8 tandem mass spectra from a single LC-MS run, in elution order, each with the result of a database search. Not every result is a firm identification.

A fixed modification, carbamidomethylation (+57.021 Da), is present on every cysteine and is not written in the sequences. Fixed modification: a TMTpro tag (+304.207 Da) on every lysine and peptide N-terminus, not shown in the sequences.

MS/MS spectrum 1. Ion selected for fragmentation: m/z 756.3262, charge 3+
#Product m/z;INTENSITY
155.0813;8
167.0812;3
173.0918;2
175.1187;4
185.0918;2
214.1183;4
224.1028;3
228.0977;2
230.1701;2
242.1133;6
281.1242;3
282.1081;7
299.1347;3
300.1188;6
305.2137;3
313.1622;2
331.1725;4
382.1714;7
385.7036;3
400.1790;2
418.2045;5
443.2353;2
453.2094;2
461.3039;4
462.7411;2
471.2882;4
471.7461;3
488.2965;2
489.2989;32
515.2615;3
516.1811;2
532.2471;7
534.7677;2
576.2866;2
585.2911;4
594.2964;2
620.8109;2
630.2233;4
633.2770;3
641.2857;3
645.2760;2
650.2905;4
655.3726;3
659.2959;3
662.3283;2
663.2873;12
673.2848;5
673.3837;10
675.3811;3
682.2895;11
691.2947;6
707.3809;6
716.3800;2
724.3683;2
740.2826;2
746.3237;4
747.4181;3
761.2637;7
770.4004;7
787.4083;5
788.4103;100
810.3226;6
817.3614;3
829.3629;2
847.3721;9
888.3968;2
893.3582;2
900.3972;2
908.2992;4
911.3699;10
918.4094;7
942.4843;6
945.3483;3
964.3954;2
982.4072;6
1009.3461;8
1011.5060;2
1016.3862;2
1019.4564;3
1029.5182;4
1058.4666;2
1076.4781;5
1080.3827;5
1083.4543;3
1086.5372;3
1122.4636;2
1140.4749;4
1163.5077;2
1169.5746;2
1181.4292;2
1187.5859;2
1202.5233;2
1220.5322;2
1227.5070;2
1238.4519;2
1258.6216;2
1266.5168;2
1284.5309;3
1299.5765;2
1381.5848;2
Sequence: PSPSDPGSGTATM(ox)MNSSS(ph)R - 0.45; else PSPSDPGSGTATM(ox)MNSS(ph)SR - 0.40; else PSPSDPGSGTATM(ox)MNS(ph)SSR - 0.10
Ions assigned (best match): 155.0813 is int(PG), 167.0812 is int(SP-H2O), 173.0918 is int(TA), 175.1187 is y1, 185.0918 is int(SP), 224.1028 is int(PGS-H2O), 242.1133 is int(PGS), 282.1081 is int(PSD-H2O), 299.1347 is int(PGSG), 300.1188 is int(PSD), 305.2137 is intact tag, 331.1725 is y3-H3PO4, 400.1790 is int(PGSGT), 418.2045 is y4-H3PO4, 461.3039 is a2, 471.2882 is b2-H2O, 489.2989 is b2, 516.1811 is y4, 532.2471 is y5-H3PO4, 630.2233 is y5, 655.3726 is b4-H2O, 663.2873 is y6-H3PO4, 673.3837 is b4, 691.2947 is y14-H3PO4^2+, 740.2826 is y14^2+, 761.2637 is y6, 770.4004 is b5-H2O, 788.4103 is b5, 810.3226 is y7-H3PO4, 908.2992 is y7, 911.3699 is y8-H3PO4, 942.4843 is b7, 945.3483 is y8-CH4SO, 982.4072 is y9-H3PO4, 1009.3461 is y8, 1011.5060 is b8-H2O, 1016.3862 is y9-CH4SO, 1029.5182 is b8, 1080.3827 is y9, 1083.4543 is y10-H3PO4, 1086.5372 is b9, 1140.4749 is y11-H3PO4, 1169.5746 is b10-H2O, 1181.4292 is y10, 1187.5859 is b10, 1227.5070 is y12-H3PO4, 1238.4519 is y11, 1258.6216 is b11, 1284.5309 is y13-H3PO4, 1381.5848 is y14-H3PO4

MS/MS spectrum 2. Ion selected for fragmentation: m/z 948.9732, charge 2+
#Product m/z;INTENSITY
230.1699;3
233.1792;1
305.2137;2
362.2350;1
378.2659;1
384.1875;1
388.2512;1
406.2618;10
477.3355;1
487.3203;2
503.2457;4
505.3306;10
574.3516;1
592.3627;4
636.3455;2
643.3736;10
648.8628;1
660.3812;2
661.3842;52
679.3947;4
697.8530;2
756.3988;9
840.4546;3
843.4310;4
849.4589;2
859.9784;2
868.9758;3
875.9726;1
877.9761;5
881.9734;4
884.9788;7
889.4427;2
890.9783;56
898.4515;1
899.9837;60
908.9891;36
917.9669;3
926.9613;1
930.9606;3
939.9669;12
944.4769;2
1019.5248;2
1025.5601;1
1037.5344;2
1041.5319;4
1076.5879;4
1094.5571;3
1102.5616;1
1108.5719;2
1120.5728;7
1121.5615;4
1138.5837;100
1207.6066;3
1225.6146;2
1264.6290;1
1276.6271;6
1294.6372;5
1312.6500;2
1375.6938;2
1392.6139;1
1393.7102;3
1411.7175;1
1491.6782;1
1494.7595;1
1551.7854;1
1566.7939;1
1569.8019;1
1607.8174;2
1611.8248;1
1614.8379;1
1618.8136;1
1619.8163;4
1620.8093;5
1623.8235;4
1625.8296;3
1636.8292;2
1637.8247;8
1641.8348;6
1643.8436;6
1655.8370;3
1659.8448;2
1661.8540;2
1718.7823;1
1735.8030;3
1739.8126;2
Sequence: TVSS(ph)PPTSPRPGSAAT - 0.95
Mods: phosphorylation on S4
Chemical formula: C71[13C]7H131N20[15N]2O30P
Monoisotopic mass: 1895.9315 Da
Explained intensity: 57%
Ions assigned: 305.2137 is intact tag, 378.2659 is a1, 384.1875 is int(PGSAA), 406.2618 is b1, 477.3355 is a2, 487.3203 is b2-H2O, 503.2457 is y6, 505.3306 is b2, 574.3516 is b3-H2O, 592.3627 is b3, 636.3455 is int(PPTSPR), 648.8628 is b10-H3PO4^2+, 661.3842 is b4-H3PO4, 697.8530 is b10^2+, 756.3988 is y8, 840.4546 is b15-H3PO4^2+, 843.4310 is y9, 889.4427 is b15^2+, 899.9837 is precursor-H3PO4^2+, 939.9669 is precursor-H2O^2+, 944.4769 is y10, 1041.5319 is y11, 1120.5728 is y12-H2O, 1121.5615 is y12-NH3, 1138.5837 is y12, 1207.6066 is y13-H3PO4, 1294.6372 is y14-H3PO4, 1392.6139 is y14, 1393.7102 is y15-H3PO4, 1491.6782 is y15

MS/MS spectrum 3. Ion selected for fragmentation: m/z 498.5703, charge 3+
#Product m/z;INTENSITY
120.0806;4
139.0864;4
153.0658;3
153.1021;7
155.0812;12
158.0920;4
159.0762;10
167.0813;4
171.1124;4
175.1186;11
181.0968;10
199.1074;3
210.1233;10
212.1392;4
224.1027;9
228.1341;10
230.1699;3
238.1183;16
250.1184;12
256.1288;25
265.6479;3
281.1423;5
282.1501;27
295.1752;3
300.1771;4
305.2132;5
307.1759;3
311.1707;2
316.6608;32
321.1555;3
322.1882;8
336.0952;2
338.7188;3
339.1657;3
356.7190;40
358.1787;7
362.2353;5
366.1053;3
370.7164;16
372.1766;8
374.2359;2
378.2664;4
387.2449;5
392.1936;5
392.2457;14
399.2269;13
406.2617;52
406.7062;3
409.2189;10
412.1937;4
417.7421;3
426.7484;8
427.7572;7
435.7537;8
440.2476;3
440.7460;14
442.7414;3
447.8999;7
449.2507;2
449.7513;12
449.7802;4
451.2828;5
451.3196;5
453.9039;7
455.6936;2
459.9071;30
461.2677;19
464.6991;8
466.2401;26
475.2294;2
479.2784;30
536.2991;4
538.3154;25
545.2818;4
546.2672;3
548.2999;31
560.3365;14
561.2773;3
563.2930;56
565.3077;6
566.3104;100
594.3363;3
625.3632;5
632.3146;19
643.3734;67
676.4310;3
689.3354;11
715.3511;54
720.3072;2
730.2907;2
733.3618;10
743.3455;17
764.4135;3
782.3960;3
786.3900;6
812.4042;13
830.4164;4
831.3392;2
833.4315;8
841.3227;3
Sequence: SSSPTS(ph)PGSFR - 0.99
Mods: phosphorylation on S6
Chemical formula: C54[13C]7H98N15[15N]2O24P
Monoisotopic mass: 1492.6884 Da
Explained intensity: 45%
Ions assigned: 120.0806 is immonium F, 155.0812 is int(PG), 158.0920 is y1-NH3, 171.1124 is int(PT-CO), 175.1186 is y1, 181.0968 is int(PT-H2O), 199.1074 is int(PT), 282.1501 is y5^2+, 305.2132 is intact tag, 316.6608 is y6-H3PO4^2+, 322.1882 is y2, 366.1053 is int(PTS(ph)), 392.1936 is y3-NH3, 392.2457 is b1, 409.2189 is y3, 451.2828 is a2, 455.6936 is y8-H2O^2+, 461.2677 is b2-H2O, 464.6991 is y8^2+, 466.2401 is y4, 479.2784 is b2, 538.3154 is a3, 545.2818 is y5-H2O, 546.2672 is y5-NH3, 548.2999 is b3-H2O, 563.2930 is y5, 566.3104 is b3, 632.3146 is y6-H3PO4, 730.2907 is y6, 733.3618 is y7-H3PO4, 764.4135 is b5, 830.4164 is y8-H3PO4, 831.3392 is y7, 833.4315 is b6-H3PO4

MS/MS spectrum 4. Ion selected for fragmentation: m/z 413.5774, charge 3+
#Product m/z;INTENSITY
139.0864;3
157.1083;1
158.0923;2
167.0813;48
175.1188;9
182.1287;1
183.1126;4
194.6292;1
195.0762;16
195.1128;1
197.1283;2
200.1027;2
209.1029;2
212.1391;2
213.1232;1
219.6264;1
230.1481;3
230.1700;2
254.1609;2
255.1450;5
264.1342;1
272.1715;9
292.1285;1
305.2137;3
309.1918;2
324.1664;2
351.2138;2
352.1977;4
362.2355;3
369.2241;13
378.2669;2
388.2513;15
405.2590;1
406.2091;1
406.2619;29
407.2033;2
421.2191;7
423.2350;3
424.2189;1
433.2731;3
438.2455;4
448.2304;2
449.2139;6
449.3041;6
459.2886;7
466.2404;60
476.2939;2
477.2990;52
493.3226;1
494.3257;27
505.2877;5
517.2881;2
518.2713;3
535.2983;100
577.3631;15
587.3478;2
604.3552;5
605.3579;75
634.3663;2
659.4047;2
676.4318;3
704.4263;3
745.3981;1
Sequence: TAQVPS(-h2o)PPR - 0.90
Mods: dehydration on S6
Chemical formula: C49[13C]7H92N14[15N]2O15
Monoisotopic mass: 1237.7104 Da
Explained intensity: 71%
Ions assigned: 139.0864 is int(PS(-h2o)-CO), 157.1083 is y1-H2O, 158.0923 is y1-NH3, 167.0813 is int(PS(-h2o)), 175.1188 is y1, 195.1128 is int(PP), 197.1283 is int(VP), 200.1027 is int(AQ), 219.6264 is y4^2+, 254.1609 is y2-H2O, 255.1450 is y2-NH3, 264.1342 is int(PS(-h2o)P), 272.1715 is y2, 305.2137 is intact tag, 351.2138 is y3-H2O, 352.1977 is y3-NH3, 369.2241 is y3, 378.2669 is a1, 406.2619 is b1, 421.2191 is y4-NH3, 438.2455 is y4, 449.3041 is a2, 459.2886 is b2-H2O, 477.2990 is b2, 517.2881 is y5-H2O, 518.2713 is y5-NH3, 535.2983 is y5, 577.3631 is a3, 587.3478 is b3-H2O, 605.3579 is b3, 634.3663 is y6, 676.4318 is a4, 704.4263 is b4, 745.3981 is y7-NH3

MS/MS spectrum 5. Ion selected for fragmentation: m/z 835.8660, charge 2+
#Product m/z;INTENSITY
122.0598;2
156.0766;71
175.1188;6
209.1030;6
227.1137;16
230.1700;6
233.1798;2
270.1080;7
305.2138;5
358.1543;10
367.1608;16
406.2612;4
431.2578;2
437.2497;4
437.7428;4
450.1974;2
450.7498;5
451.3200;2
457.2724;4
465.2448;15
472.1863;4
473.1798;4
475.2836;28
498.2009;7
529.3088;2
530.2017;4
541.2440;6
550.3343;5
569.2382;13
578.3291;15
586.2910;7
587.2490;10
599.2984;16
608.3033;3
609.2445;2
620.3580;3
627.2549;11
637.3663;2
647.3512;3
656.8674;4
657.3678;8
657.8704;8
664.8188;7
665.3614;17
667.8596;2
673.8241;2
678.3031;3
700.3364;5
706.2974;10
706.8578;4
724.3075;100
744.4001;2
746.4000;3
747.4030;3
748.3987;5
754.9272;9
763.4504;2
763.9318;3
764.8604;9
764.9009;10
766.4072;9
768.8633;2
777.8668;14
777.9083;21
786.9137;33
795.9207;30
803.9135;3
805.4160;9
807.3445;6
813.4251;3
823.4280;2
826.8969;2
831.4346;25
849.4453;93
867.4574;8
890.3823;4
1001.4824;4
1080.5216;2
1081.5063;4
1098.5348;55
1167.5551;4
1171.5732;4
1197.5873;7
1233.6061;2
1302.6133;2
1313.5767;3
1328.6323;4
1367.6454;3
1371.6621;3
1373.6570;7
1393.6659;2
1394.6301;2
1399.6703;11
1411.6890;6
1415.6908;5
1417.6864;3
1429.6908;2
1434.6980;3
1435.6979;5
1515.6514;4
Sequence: CLSTT(ph)PPGDMAH - 0.99
Mods: phosphorylation on T5
Chemical formula: C60[13C]7H109N16[15N]2O25PS2
Monoisotopic mass: 1669.7166 Da
Explained intensity: 49%
Ions assigned: 156.0766 is y1, 209.1030 is y2-H2O, 227.1137 is y2, 270.1080 is int(PGD), 305.2138 is intact tag, 358.1543 is y3, 367.1608 is int(PPGD), 437.2497 is a1, 465.2448 is b1, 472.1863 is int(PGDMA), 473.1798 is y4, 498.2009 is int(PPGDM), 530.2017 is y5, 550.3343 is a2, 569.2382 is int(PPGDMA), 578.3291 is b2, 609.2445 is y6-H2O, 627.2549 is y6, 637.3663 is a3, 647.3512 is b3-H2O, 665.3614 is b3, 706.2974 is y7-H2O, 724.3075 is y7, 748.3987 is b4-H2O, 766.4072 is b4, 807.3445 is y8-H3PO4, 849.4453 is b5-H3PO4, 1313.5767 is b9, 1417.6864 is b11-H3PO4, 1515.6514 is b11

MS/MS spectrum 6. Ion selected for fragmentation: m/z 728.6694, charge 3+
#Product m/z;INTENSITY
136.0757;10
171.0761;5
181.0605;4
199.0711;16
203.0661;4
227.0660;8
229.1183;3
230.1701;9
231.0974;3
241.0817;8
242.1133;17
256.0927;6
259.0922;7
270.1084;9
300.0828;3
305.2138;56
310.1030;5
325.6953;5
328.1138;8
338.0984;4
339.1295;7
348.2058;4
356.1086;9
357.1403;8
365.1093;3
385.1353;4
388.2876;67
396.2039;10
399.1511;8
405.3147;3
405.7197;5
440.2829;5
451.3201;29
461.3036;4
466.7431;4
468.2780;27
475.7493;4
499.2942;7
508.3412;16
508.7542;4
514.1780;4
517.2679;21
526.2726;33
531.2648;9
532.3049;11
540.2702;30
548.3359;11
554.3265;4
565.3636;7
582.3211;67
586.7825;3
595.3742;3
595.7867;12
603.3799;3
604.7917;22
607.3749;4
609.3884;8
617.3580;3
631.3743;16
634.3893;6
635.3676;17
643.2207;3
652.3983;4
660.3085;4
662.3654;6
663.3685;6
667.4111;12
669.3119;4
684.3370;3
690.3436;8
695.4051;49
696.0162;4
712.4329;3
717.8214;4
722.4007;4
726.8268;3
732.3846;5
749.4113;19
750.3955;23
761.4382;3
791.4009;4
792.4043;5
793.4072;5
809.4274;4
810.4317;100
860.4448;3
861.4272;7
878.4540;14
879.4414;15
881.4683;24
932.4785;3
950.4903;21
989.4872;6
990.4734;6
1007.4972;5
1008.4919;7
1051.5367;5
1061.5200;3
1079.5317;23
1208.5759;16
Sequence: GHYEVT(ph)GSDDETGK selected as M+1 - 0.20; else GHYEVTGS(ph)DDETGK selected as M+1 - 0.15
Ions assigned (best match): 136.0757 is immonium Y, 305.2138 is intact tag, 396.2039 is b4^2+, 451.3201 is y1, 499.2942 is b2, 508.3412 is y2, 609.3884 is y3, 791.4009 is b4, 792.4043 is b4 M+1

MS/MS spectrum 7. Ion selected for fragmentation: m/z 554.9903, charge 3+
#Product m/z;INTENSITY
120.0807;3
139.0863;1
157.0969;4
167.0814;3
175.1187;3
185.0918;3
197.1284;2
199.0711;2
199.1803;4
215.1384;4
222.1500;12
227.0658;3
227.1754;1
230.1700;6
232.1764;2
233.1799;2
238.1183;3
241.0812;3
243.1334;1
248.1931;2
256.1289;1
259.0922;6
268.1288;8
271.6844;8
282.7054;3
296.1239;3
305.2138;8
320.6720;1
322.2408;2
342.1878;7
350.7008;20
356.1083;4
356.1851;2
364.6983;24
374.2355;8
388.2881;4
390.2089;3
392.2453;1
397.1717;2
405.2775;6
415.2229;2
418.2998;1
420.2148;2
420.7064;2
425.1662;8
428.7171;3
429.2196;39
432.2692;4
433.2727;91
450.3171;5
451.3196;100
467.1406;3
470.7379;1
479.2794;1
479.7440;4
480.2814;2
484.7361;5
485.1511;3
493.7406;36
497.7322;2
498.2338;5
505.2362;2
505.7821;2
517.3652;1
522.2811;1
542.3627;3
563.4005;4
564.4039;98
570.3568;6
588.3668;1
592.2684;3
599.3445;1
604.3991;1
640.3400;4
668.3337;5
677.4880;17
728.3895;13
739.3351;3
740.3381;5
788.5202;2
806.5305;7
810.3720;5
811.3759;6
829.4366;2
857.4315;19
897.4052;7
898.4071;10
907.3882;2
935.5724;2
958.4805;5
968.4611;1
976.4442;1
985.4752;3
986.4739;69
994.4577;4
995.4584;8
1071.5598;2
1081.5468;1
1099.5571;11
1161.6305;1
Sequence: QPS(-h2o)EEEIIK - 0.85
Mods: dehydration on S3
Chemical formula: C62[13C]14H125N13[15N]4O23
Monoisotopic mass: 1661.9485 Da
Explained intensity: 59%
Ions assigned: 139.0863 is int(PS(-h2o)-CO), 167.0814 is int(PS(-h2o)), 199.0711 is int(S(-h2o)E), 199.1803 is int(II-CO), 215.1384 is int(EI-CO), 227.1754 is int(II), 241.0812 is int(EE-H2O), 243.1334 is int(EI), 259.0922 is int(EE), 282.7054 is y2^2+, 296.1239 is int(PS(-h2o)E), 305.2138 is intact tag, 405.2775 is a1, 425.1662 is int(PS(-h2o)EE), 433.2727 is b1, 451.3196 is y1, 564.4039 is y2, 599.3445 is b3, 677.4880 is y3, 728.3895 is b4, 788.5202 is y4-H2O, 806.5305 is y4, 829.4366 is a5, 857.4315 is b5, 935.5724 is y5, 958.4805 is a6, 968.4611 is b6-H2O, 986.4739 is b6, 1071.5598 is a7, 1081.5468 is b7-H2O, 1099.5571 is b7

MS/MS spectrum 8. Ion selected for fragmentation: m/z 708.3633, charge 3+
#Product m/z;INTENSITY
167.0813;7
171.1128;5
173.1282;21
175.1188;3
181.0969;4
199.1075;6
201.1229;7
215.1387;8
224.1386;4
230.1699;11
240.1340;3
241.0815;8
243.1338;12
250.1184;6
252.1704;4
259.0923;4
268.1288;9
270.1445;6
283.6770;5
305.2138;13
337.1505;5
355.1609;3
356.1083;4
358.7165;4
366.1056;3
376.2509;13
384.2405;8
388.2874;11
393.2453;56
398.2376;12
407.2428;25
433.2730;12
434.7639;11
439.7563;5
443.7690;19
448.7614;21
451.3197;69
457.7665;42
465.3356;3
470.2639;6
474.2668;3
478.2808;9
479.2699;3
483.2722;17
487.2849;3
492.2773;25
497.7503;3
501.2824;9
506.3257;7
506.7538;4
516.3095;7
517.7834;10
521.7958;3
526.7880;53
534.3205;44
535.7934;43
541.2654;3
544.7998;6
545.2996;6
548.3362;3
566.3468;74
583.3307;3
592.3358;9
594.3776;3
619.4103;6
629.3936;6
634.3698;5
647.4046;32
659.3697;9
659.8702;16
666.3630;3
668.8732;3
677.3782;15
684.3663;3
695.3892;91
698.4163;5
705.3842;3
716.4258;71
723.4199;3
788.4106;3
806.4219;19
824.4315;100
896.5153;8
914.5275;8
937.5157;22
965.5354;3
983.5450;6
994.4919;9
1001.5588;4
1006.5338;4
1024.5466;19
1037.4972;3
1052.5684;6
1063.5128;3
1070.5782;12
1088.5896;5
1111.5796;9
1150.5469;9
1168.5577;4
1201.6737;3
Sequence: AGTIS(ph)PTSSLEEDK - 0.99
Mods: phosphorylation on S5
Chemical formula: C75[13C]14H150N17[15N]4O35P
Monoisotopic mass: 2122.0692 Da
Explained intensity: 55%
Ions assigned: 171.1128 is int(PT-CO), 173.1282 is int(SL-CO), 181.0969 is int(PT-H2O), 199.1075 is int(PT), 201.1229 is int(SL), 215.1387 is int(TI), 241.0815 is int(EE-H2O), 243.1338 is int(LE), 259.0923 is int(EE), 283.6770 is y2^2+, 305.2138 is intact tag, 366.1056 is int(S(ph)PT), 376.2509 is b1, 433.2730 is b2, 451.3197 is y1, 506.3257 is a3, 516.3095 is b3-H2O, 534.3205 is b3, 548.3362 is y2-H2O, 566.3468 is y2, 619.4103 is a4, 629.3936 is b4-H2O, 647.4046 is b4, 677.3782 is y3-H2O, 695.3892 is y3, 716.4258 is b5-H3PO4, 806.4219 is y4-H2O, 824.4315 is y4, 914.5275 is b7-H3PO4, 937.5157 is y5, 994.4919 is b7-H2O, 1001.5588 is b8-H3PO4, 1006.5338 is y6-H2O, 1024.5466 is y6, 1088.5896 is b9-H3PO4, 1111.5796 is y7, 1168.5577 is b9-H2O, 1201.6737 is b10-H3PO4

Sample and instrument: The sample material stems from Homo sapiens. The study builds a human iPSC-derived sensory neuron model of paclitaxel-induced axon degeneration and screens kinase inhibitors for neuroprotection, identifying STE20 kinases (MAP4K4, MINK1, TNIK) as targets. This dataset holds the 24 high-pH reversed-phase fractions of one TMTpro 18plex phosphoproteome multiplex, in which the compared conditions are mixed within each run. The sample: run type: fraction series; extract: Fe-NTA phosphopeptide enrichment; fraction: 11. The protein sample was treated with trypsin for digestion. Tandem mass spectra were obtained on Orbitrap Ascend by means of HCD fragmentation.